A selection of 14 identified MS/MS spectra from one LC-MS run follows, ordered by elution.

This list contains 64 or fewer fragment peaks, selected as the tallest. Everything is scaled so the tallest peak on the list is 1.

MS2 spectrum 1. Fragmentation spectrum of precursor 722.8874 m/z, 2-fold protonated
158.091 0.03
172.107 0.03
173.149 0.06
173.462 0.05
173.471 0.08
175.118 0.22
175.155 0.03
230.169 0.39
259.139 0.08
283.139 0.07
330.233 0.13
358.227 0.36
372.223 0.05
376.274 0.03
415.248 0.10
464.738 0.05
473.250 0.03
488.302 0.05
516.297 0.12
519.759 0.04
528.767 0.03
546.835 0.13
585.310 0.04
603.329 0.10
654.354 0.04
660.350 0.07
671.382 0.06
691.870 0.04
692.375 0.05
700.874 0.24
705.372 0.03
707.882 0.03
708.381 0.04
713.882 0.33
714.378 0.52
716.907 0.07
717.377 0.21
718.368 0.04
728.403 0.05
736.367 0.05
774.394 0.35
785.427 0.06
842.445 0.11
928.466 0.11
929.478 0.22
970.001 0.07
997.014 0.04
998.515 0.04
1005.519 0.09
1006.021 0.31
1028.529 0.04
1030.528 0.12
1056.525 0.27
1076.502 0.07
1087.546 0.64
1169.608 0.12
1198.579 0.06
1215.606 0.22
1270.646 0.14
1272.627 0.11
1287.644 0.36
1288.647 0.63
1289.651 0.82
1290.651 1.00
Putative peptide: (+229.16)-QGTSGGGPGQLTR - 0.99
Mods: a TMT 6/10/11-plex tag on the N-terminus
Chemical formula: C56[13C]4H102N19[15N]O21
Residues whose order the peaks leave open: P8-G9
Labelled peaks:
- y1+, 175.118
- y6+, 671.382
- y7+, 728.403
- y8+, 785.427
- y9+, 842.445
- y10+, 929.478
- y11+, 1030.528
- y12+, 1087.546
- b1+, 358.227
- b2+, 415.248
- b3+, 516.297
- b4+, 603.329
- b5+, 660.350
- b6+, 717.377
- b7+, 774.394
- b9+, 928.466
- b10+, 1056.525
- b11+, 1169.608
- b12+, 1270.646
- y1-NH3+, 158.091
- y2-NH3+, 259.139
- y3-NH3+, 372.223
- y6-NH3+, 654.354
- a1+, 330.233
- a3+, 488.302
- a10+, 1028.529
- prec-H2O++, 713.882
- prec-NH3++, 714.378
- internal PGQ, 283.139
- cleaved tag, 230.169

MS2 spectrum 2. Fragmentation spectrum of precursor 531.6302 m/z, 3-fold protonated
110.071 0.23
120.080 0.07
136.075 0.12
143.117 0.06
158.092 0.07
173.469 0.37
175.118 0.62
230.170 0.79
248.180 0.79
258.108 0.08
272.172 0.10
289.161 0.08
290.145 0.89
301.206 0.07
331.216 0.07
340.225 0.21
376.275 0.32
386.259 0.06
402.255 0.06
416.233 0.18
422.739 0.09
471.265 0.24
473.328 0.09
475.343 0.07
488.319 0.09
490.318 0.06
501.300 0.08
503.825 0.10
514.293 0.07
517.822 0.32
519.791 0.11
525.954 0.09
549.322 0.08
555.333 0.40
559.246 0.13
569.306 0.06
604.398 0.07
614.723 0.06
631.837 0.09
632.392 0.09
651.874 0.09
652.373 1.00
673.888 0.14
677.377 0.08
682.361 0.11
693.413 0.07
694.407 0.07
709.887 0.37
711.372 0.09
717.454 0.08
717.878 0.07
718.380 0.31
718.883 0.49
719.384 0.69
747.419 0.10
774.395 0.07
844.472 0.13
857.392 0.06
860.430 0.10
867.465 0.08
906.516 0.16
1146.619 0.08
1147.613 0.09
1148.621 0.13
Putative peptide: (+229.16)-TAFQK(+229.16)PGDDR - 0.99
Mods: a TMT 6/10/11-plex tag on the N-terminus and a TMT 6/10/11-plex tag on K5
Chemical formula: C64[13C]8H115N17[15N]2O21
Residues whose order the peaks leave open: P6-D8
Labelled peaks:
- y1+, 175.118
- y2+, 290.145
- y5+, 559.246
- y9++, 631.837
- b1+, 331.216
- b2+, 402.255
- b3+, 549.322
- b4+, 677.377
- b5++, 517.822
- b8++, 652.373
- b9++, 709.887
- y1-NH3+, 158.092
- prec-NH3+++, 525.954
- Imm-F, 120.080
- cleaved tag, 230.170

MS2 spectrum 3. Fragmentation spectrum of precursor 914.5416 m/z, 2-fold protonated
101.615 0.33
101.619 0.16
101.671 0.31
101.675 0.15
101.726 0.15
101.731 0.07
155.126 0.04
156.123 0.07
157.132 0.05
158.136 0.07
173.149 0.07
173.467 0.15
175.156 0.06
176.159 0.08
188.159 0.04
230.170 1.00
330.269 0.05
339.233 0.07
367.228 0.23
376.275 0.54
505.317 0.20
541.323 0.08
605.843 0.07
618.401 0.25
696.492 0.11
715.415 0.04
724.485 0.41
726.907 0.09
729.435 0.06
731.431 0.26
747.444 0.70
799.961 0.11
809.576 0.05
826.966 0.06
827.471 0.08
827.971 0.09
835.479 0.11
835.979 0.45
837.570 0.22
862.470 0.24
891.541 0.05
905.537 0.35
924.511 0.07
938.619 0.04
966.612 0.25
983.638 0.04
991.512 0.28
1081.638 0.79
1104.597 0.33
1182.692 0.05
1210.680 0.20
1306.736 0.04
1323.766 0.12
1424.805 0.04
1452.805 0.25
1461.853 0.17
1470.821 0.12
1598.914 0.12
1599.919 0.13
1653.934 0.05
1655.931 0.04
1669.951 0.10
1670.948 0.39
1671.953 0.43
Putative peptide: (+229.16)-HK(+229.16)IEDELEK(+229.16) - 0.99
Mods: a TMT 6/10/11-plex tag on the N-terminus, a TMT 6/10/11-plex tag on K2 and a TMT 6/10/11-plex tag on K9
Chemical formula: C73[13C]12H141N16[15N]3O24
Residues whose order the peaks leave open: none
Labelled peaks:
- y1+, 376.275
- y2+, 505.317
- y3+, 618.401
- y4+, 747.444
- y5+, 862.470
- y6+, 991.512
- y7+, 1104.597
- y8+, 1461.853
- y8++, 731.431
- b1+, 367.228
- b2+, 724.485
- b3+, 837.570
- b4+, 966.612
- b5+, 1081.638
- b5++, 541.323
- b6+, 1210.680
- b6++, 605.843
- b7+, 1323.766
- b8+, 1452.805
- b8++, 726.907
- y4-H2O+, 729.435
- b7-NH3+, 1306.736
- a1+, 339.233
- a2+, 696.492
- a3+, 809.576
- a4+, 938.619
- a6+, 1182.692
- a8+, 1424.805
- prec-H2O++, 905.537
- internal K(+229.16)IED, 715.415
- cleaved tag, 230.170

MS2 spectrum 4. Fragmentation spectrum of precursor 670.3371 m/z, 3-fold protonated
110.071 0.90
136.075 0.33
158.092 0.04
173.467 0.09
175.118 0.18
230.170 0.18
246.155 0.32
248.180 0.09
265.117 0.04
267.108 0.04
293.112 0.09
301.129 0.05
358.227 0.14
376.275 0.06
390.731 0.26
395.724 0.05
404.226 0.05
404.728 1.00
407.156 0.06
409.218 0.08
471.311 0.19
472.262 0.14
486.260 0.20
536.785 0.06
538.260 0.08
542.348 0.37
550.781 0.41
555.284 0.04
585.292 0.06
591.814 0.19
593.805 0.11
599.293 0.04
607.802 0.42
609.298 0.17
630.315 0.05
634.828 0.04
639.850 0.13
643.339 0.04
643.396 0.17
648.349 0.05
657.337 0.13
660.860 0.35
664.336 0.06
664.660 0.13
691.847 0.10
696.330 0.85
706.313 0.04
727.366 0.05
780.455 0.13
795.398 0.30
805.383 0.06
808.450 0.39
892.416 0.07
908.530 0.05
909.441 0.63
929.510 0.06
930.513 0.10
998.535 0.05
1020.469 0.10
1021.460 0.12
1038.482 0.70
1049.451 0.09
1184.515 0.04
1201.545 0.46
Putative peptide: (+229.16)-QLAEHYENVSAYEAR - 0.99
Mods: a TMT 6/10/11-plex tag on the N-terminus
Chemical formula: C85[13C]4H134N23[15N]O29
Residues whose order the peaks leave open: E4-H5, Y12-E13
Labelled peaks:
- y1+, 175.118
- y2+, 246.155
- y4+, 538.260
- y5+, 609.298
- y6+, 696.330
- y7+, 795.398
- y8+, 909.441
- y9+, 1038.482
- y10+, 1201.545
- b1+, 358.227
- b2+, 471.311
- b3+, 542.348
- b5+, 808.450
- b5++, 404.728
- b6++, 486.260
- b7++, 550.781
- b8++, 607.802
- b9++, 657.337
- y1-NH3+, 158.092
- y8-NH3+, 892.416
- y9-H2O+, 1020.469
- y9-NH3+, 1021.460
- y10-NH3+, 1184.515
- b5-H2O++, 395.724
- b8-NH3++, 599.293
- b10-H2O++, 691.847
- b11-H2O++, 727.366
- a5+, 780.455
- prec-H2O+++, 664.336
- prec-NH3+++, 664.660
- internal YE-CO, 265.117
- internal EH, 267.108
- internal YE, 293.112
- internal HY, 301.129
- internal YEN, 407.156
- Imm-H, 110.071
- Imm-Y, 136.075
- cleaved tag, 230.170

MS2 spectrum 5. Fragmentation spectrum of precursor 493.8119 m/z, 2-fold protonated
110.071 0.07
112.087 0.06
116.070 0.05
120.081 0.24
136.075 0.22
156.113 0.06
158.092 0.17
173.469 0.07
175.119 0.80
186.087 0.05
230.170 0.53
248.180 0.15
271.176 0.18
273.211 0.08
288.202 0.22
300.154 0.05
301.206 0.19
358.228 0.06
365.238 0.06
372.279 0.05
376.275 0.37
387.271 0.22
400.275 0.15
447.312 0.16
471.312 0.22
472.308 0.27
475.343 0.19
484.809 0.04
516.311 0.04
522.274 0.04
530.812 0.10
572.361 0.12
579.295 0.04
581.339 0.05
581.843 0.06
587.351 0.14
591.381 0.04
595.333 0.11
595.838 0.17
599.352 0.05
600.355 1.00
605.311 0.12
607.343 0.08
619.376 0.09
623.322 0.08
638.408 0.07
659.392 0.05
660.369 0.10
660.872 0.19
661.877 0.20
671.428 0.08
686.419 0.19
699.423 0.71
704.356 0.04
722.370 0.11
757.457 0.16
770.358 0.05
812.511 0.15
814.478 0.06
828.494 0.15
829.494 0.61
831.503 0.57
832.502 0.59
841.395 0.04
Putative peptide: (+229.16)-AVAEVLR - 0.90; else (+229.16)-AVAEVIR - 0.10
The sequence fits with Ile and with Leu.
Mods: a TMT 6/10/11-plex tag on the N-terminus
Chemical formula: C41[13C]4H80N11[15N]O12
Residues whose order the peaks leave open: none
Labelled peaks, assuming the first:
- y1+, 175.119
- y2+, 288.202
- y3+, 387.271
- y4+, 516.311
- y5+, 587.351
- y6+, 686.419
- b1+, 301.206
- b2+, 400.275
- b3+, 471.312
- b4+, 600.355
- b5+, 699.423
- b6+, 812.511
- y1-NH3+, 158.092
- y2-NH3+, 271.176
- a1+, 273.211
- a2+, 372.279
- a4+, 572.361
- a5+, 671.428
- prec-H2O++, 484.809
- internal VAE, 300.154
- Imm-R-NH3, 112.087
- cleaved tag, 230.170

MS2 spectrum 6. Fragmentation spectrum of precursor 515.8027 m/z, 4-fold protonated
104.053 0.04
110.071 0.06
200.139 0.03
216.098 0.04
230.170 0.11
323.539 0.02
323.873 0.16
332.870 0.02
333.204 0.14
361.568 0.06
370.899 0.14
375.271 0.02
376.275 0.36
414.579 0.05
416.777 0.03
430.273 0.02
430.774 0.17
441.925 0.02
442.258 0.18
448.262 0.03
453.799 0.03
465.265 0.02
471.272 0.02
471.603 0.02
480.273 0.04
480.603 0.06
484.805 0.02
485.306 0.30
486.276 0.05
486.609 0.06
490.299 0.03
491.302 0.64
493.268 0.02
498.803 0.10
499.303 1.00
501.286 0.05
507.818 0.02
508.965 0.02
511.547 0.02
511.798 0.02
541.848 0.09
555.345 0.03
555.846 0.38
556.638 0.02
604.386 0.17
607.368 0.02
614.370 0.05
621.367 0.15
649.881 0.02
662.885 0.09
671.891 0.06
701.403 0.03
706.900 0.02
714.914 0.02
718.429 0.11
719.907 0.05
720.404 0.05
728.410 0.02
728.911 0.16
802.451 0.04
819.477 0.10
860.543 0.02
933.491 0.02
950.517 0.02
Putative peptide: (+229.16)-K(+229.16)LC(+57.02)HLMTNIDK(+229.16) - 0.99
Mods: a TMT 6/10/11-plex tag on the N-terminus, a TMT 6/10/11-plex tag on K1, carbamidomethylation on C3 and a TMT 6/10/11-plex tag on K11
Chemical formula: C82[13C]12H161N20[15N]3O23S2
Residues whose order the peaks leave open: K1-C3
Labelled peaks:
- y1+, 376.275
- y2+, 491.302
- y3+, 604.386
- y4+, 718.429
- y5+, 819.477
- y6+, 950.517
- b3+, 860.543
- b3++, 430.774
- b4++, 499.303
- b4+++, 333.204
- b5++, 555.846
- b5+++, 370.899
- b6++, 621.367
- b6+++, 414.579
- b7++, 671.891
- b7+++, 448.262
- b8++, 728.911
- b8+++, 486.276
- y4-NH3+, 701.403
- y5-NH3+, 802.451
- y6-NH3+, 933.491
- b4-H2O++, 490.299
- b7-H2O++, 662.885
- b8-H2O++, 719.907
- b8-NH3++, 720.404
- prec-NH3++++, 511.547
- internal TN, 216.098
- Imm-M, 104.053
- Imm-H, 110.071
- cleaved tag, 230.170
- b8+++ isotope, 486.609
- prec-NH3++++ isotope, 511.798

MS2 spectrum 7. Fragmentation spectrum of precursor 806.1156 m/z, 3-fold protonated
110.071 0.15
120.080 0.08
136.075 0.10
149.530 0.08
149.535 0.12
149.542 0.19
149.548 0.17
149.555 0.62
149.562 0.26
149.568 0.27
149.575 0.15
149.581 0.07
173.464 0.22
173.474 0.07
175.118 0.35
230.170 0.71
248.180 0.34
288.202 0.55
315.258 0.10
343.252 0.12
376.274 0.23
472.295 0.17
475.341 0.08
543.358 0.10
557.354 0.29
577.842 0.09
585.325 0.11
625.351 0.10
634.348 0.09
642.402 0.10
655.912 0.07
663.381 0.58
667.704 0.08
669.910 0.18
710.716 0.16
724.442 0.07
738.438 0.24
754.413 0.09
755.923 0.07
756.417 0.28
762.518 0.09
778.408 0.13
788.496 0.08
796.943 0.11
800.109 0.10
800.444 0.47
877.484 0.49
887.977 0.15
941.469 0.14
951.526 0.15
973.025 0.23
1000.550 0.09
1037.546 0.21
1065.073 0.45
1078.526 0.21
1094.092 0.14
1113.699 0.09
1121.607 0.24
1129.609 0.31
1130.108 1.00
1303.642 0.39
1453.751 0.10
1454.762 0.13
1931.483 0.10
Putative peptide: (+229.16)-LEAVNK(+229.16)PQHYDFVELR - 0.99
Mods: a TMT 6/10/11-plex tag on the N-terminus and a TMT 6/10/11-plex tag on K6
Chemical formula: C105[13C]8H176N26[15N]2O30
Residues whose order the peaks leave open: A3-V4, N5-K6, P7-Q8, F12-V13
Labelled peaks:
- y1+, 175.118
- y2+, 288.202
- y5+, 663.381
- y6+, 778.408
- y7+, 941.469
- y8+, 1078.526
- y10+, 1303.642
- y12++, 887.977
- y14++, 973.025
- y15++, 1037.546
- b1+, 343.252
- b2+, 472.295
- b4+, 642.402
- b6+, 1113.699
- b6++, 557.354
- b8++, 669.910
- b9++, 738.438
- b11++, 877.484
- b13++, 1000.550
- b14++, 1065.073
- b15++, 1121.607
- a1+, 315.258
- prec-H2O+++, 800.109
- prec-NH3+++, 800.444
- Imm-H, 110.071
- Imm-F, 120.080
- Imm-Y, 136.075
- cleaved tag, 230.170

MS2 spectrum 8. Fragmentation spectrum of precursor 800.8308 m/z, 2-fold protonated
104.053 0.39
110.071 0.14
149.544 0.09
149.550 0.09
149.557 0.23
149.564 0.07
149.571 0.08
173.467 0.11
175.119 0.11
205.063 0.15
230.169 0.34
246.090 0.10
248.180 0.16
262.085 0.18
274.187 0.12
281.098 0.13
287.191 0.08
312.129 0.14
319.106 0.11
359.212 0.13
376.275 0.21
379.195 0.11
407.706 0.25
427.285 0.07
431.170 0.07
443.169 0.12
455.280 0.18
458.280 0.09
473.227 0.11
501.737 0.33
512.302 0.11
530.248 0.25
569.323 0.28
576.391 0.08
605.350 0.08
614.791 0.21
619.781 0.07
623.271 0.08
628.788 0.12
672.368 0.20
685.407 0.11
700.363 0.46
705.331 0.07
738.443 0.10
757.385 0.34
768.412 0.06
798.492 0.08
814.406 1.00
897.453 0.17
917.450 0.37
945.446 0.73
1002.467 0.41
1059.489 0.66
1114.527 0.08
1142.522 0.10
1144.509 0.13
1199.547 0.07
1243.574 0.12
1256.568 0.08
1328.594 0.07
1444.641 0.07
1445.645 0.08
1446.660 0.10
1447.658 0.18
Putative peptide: (+229.16)-GPAGGMGGMGGM(+15.99)GGMM - 0.90; else (+229.16)-GPAGGMGGMGGMGGM(+15.99)M - 0.05
The doubt is over which residue is modified.
Mods: a TMT 6/10/11-plex tag on the N-terminus and oxidation on M12
Chemical formula: C59[13C]4H106N17[15N]O20S5
Residues whose order the peaks leave open: P2-A3, M12-G14
Labelled peaks, assuming the first:
- y2+, 281.098
- b1+, 287.191
- b3+, 455.280
- b4+, 512.302
- b5+, 569.323
- b6+, 700.363
- b7+, 757.385
- b8+, 814.406
- b9+, 945.446
- b10+, 1002.467
- b11+, 1059.489
- b12-CH4SO+, 1142.522
- b13-CH4SO+, 1199.547
- b14-CH4SO+, 1256.568
- a3+, 427.285
- a6+, 672.368
- a9+, 917.450
- internal GM(+15.99), 205.063
- internal GGM, 246.090
- internal GGM(+15.99), 262.085
- internal GGM(+15.99)G, 319.106
- Imm-M, 104.053
- cleaved tag, 230.169
Looks chimeric with: (+229.16)-EVFYEMNGEVR, charge 2, m/z 801.39; its peaks: y1+ 175.119, y2+ 274.187, b2+ 458.280, b3+ 605.350, y6+ 705.331, b4+ 768.412, b5+ 897.453, y9+ 1144.509, y10+ 1243.574, b9+ 1328.594

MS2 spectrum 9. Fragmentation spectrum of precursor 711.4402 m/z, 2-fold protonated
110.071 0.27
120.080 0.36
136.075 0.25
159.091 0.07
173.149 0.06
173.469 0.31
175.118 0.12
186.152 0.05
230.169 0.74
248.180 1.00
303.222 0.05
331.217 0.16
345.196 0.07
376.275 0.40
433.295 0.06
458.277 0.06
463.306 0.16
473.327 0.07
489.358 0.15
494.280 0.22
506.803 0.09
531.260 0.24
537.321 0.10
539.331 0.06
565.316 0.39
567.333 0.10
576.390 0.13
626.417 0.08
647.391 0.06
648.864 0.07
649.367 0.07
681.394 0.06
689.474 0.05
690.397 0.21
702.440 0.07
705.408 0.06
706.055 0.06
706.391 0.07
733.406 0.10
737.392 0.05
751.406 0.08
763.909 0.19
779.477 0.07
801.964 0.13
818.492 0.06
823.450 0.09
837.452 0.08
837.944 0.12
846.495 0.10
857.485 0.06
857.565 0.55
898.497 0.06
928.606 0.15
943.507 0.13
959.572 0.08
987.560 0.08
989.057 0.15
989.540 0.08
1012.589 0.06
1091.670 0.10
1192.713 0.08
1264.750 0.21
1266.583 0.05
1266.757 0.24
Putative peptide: (+229.16)-TYAPALLSK(+229.16) - 0.99
Mods: a TMT 6/10/11-plex tag on the N-terminus and a TMT 6/10/11-plex tag on K9
Chemical formula: C61[13C]8H114N12[15N]2O17
Residues whose order the peaks leave open: P4-A5
Labelled peaks:
- y1+, 376.275
- y2+, 463.306
- y3+, 576.390
- y4+, 689.474
- y6+, 857.565
- y7+, 928.606
- y8+, 1091.670
- b1+, 331.217
- b2+, 494.280
- b3+, 565.316
- b5+, 733.406
- b6+, 846.495
- b7+, 959.572
- a1+, 303.222
- a3+, 537.321
- a5+, 705.408
- a6+, 818.492
- prec-H2O++, 702.440
- Imm-Y, 136.075
- cleaved tag, 230.169

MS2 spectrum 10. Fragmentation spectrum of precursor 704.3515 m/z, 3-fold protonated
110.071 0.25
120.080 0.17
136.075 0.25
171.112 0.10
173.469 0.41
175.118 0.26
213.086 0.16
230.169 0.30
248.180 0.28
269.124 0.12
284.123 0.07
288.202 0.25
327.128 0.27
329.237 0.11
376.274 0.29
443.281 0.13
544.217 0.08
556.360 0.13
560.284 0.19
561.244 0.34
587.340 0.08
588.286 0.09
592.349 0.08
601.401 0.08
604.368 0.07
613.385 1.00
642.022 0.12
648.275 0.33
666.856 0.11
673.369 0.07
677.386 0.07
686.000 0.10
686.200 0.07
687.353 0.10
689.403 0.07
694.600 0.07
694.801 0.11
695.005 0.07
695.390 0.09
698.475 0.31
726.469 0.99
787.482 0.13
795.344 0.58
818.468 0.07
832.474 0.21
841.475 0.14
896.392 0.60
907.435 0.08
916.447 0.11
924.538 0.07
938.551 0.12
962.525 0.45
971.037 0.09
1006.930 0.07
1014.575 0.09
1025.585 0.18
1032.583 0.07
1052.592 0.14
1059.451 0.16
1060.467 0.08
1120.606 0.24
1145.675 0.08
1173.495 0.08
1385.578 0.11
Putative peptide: (+229.16)-VNLGIPDNYTFSPC(+57.02)ER - 0.99
Mods: a TMT 6/10/11-plex tag on the N-terminus and carbamidomethylation on C14
Chemical formula: C90[13C]4H144N23[15N]O29S
Residues whose order the peaks leave open: P6-D7, P13-E15
Labelled peaks:
- y1+, 175.118
- y4+, 561.244
- y5+, 648.275
- y6+, 795.344
- y7+, 896.392
- y8+, 1059.451
- y9+, 1173.495
- y11+, 1385.578
- b1+, 329.237
- b2+, 443.281
- b3+, 556.360
- b4+, 613.385
- b5+, 726.469
- b7+, 938.551
- b8+, 1052.592
- y4-NH3+, 544.217
- a5+, 698.475
- internal LG, 171.112
- internal PD, 213.086
- internal PDN, 327.128
- Imm-F, 120.080
- Imm-Y, 136.075
- cleaved tag, 230.169

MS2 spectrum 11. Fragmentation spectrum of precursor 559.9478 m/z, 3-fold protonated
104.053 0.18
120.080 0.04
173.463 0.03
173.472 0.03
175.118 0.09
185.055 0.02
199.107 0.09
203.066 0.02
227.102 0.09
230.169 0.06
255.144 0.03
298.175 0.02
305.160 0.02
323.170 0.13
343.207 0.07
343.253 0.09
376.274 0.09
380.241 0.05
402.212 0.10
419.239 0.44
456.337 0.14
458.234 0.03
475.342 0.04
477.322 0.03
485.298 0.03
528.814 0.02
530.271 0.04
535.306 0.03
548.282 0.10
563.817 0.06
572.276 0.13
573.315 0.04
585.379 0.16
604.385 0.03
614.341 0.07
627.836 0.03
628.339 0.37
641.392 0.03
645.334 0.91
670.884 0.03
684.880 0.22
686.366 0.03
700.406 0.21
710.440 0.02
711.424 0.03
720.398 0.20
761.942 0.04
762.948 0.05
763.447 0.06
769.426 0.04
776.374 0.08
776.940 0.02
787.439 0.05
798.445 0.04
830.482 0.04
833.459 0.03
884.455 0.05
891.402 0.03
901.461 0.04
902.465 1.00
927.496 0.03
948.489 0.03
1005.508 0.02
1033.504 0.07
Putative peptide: (+229.16)-LLEDSDMPEPFR - 0.99
Mods: a TMT 6/10/11-plex tag on the N-terminus
Chemical formula: C71[13C]4H117N16[15N]O24S
Residues whose order the peaks leave open: P10-F11
Labelled peaks:
- y1+, 175.118
- y3+, 419.239
- y4+, 548.282
- y5+, 645.334
- y5++, 323.170
- y6+, 776.374
- y7+, 891.402
- b1+, 343.253
- b2+, 456.337
- b3+, 585.379
- b4+, 700.406
- b5+, 787.439
- b6+, 902.465
- b7+, 1033.504
- y2-NH3+, 305.160
- y3-NH3+, 402.212
- y4-H2O+, 530.271
- b5-H2O+, 769.426
- b6-H2O+, 884.455
- a7+, 1005.508
- internal DS-H2O, 185.055
- internal PE-CO, 199.107
- internal DS, 203.066
- internal PE, 227.102
- Imm-M, 104.053
- Imm-F, 120.080
- cleaved tag, 230.169

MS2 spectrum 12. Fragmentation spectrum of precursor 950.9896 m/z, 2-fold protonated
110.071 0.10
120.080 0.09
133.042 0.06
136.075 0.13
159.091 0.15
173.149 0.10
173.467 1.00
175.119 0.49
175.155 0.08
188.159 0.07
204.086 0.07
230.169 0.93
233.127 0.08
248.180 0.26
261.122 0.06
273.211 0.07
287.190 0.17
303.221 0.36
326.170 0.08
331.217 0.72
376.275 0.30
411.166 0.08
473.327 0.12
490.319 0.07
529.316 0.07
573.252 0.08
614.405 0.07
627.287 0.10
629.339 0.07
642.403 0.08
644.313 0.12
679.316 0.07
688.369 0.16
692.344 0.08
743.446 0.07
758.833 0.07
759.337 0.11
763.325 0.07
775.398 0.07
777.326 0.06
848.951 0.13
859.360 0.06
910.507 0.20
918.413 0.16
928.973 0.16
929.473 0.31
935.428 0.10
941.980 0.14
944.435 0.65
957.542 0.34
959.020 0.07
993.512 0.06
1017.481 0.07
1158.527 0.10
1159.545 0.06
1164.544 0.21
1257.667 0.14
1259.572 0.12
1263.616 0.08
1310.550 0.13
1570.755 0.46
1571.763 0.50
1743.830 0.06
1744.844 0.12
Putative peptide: (+229.16)-TPTLTVDWNPAWDR - 0.99
Mods: a TMT 6/10/11-plex tag on the N-terminus
Chemical formula: C84[13C]4H130N21[15N]O25
Residues whose order the peaks leave open: P2-T3, V6-D7, W8-N9, P10-D13
Labelled peaks:
- y1+, 175.119
- y5+, 644.313
- y7+, 944.435
- y9+, 1158.527
- y10+, 1259.572
- y13+, 1570.755
- b1+, 331.217
- b3+, 529.316
- b4+, 642.403
- b5+, 743.446
- b7+, 957.542
- b9+, 1257.667
- y5-NH3+, 627.287
- a1+, 303.221
- a4+, 614.405
- prec-H2O++, 941.980
- Imm-W, 159.091
- cleaved tag, 230.169
- y13+ isotope, 1571.763

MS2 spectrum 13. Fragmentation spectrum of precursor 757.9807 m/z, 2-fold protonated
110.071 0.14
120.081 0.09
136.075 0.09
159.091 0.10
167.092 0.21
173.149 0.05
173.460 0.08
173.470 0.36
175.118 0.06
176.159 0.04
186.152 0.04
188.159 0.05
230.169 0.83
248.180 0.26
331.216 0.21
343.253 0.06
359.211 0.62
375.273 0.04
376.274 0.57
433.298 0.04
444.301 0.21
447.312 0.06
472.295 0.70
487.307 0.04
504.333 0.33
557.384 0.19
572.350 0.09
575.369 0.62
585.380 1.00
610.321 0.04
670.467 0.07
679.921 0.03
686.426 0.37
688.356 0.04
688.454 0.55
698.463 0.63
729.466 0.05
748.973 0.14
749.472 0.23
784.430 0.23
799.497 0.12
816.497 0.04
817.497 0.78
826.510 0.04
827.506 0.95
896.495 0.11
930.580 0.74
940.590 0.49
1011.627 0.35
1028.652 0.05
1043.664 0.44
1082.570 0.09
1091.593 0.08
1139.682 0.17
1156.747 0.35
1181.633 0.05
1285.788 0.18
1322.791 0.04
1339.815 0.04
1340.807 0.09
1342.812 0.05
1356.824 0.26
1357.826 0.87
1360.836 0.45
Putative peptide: (+229.16)-ELLIEIAQK(+229.16) - 0.99
Mods: a TMT 6/10/11-plex tag on the N-terminus and a TMT 6/10/11-plex tag on K9
Chemical formula: C64[13C]8H125N13[15N]2O19
Residues whose order the peaks leave open: none
Labelled peaks:
- y1+, 376.274
- y2+, 504.333
- y3+, 575.369
- y4+, 688.454
- y5+, 817.497
- y6+, 930.580
- y7+, 1043.664
- y8+, 1156.747
- b1+, 359.211
- b2+, 472.295
- b3+, 585.380
- b4+, 698.463
- b5+, 827.506
- b6+, 940.590
- b7+, 1011.627
- b8+, 1139.682
- y2-NH3+, 487.307
- a1+, 331.216
- a2+, 444.301
- a3+, 557.384
- a4+, 670.467
- prec-H2O++, 748.973
- prec-NH3++, 749.472
- cleaved tag, 230.169

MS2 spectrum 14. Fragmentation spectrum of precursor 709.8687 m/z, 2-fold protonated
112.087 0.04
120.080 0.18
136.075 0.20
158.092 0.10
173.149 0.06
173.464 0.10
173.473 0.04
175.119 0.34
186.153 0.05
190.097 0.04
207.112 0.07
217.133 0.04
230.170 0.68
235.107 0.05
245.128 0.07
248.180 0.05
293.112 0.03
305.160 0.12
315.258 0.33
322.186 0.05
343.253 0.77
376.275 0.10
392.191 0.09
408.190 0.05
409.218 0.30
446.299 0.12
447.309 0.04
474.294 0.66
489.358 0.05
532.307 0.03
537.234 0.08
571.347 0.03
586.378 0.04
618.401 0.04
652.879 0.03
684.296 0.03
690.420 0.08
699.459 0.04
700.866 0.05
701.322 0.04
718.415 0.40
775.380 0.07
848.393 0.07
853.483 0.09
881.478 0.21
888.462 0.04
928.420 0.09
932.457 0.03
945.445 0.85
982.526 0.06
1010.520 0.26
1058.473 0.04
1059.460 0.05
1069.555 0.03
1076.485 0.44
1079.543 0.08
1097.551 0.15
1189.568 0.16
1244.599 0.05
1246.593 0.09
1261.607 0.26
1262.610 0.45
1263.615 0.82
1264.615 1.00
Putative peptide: (+229.16)-LMPFYESFR - 0.99
Mods: a TMT 6/10/11-plex tag on the N-terminus
Chemical formula: C65[13C]4H100N13[15N]O16S
Residues whose order the peaks leave open: none
Labelled peaks:
- y1+, 175.119
- y2+, 322.186
- y3+, 409.218
- y5+, 701.322
- y6+, 848.393
- y7+, 945.445
- y8+, 1076.485
- b1+, 343.253
- b2+, 474.294
- b3+, 571.347
- b4+, 718.415
- b5+, 881.478
- b6+, 1010.520
- b7+, 1097.551
- y1-NH3+, 158.092
- y2-NH3+, 305.160
- y3-NH3+, 392.191
- y5-NH3+, 684.296
- y7-NH3+, 928.420
- y8-H2O+, 1058.473
- y8-NH3+, 1059.460
- b7-H2O+, 1079.543
- a1+, 315.258
- a2+, 446.299
- a4+, 690.420
- a5+, 853.483
- a6+, 982.526
- a7+, 1069.555
- prec-H2O++, 700.866
- internal SF-CO, 207.112
- internal PF-CO, 217.133
- internal SF, 235.107
- internal PF, 245.128
- internal YE, 293.112
- internal PFY, 408.190
- internal PFYE, 537.234
- Imm-R-NH3, 112.087
- Imm-F, 120.080
- Imm-Y, 136.075
- cleaved tag, 230.170

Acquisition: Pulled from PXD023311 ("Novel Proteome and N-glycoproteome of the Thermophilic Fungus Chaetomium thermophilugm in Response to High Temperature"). Taxonomy: Thermochaetoides thermophila. The study asks how the thermophilic fungus Chaetomium thermophilum adapts to high temperature. Mycelia grown for 3 days at the minimum, optimum and maximum growth temperatures (30, 50 and 55 °C) were compared by TMT-labelled quantitative proteomics and HILIC-enriched N-glycoproteomics. Sample conditions: strain: CGMCC 3.17990; material: mycelium; medium: CCM medium; time: 3 days growth; temperature: 30, 50 and 55 °C mixed in one TMT set; fraction: 7. Proteins were subjected to digestion with trypsin. The instrument was Q Exactive Plus, and the fragmentation method was HCD.